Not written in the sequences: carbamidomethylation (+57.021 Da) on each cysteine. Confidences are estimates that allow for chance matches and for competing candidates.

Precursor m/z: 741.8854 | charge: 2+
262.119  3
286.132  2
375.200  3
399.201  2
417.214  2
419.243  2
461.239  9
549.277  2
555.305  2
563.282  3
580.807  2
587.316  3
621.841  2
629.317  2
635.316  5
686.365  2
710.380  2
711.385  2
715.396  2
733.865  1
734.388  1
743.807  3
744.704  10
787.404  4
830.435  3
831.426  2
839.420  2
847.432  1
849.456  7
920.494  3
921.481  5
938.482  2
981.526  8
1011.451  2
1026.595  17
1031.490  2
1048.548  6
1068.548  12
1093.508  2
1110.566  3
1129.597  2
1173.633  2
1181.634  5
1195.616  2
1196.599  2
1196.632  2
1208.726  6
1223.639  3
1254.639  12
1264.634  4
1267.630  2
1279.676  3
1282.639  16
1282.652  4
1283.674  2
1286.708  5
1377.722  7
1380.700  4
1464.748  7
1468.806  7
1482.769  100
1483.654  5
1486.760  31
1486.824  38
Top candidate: TVSFQAK(hib)ESMIR
Estimated probability: 40%
Fragment assignments: 417.214 = b4-H2O, 419.243 = y3, 563.282 = b5, 635.316 = y5, 830.435 = b7-H2O, 831.426 = b7-NH3, 849.456 = y6, 920.494 = y7, 1048.548 = y8, 1195.616 = y9, 1264.634 = y10-H2O, 1282.652 = y10, 1482.769 = p

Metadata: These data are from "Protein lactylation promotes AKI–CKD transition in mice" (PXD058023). The biological source of the sample is Mus musculus. Conditions of this sample: material: kidney. Proteolytic enzyme: trypsin. The data come from timsTOF Pro. These are deconvoluted peaks, so an ion of higher charge, the precursor included, can appear at its 1+ m/z.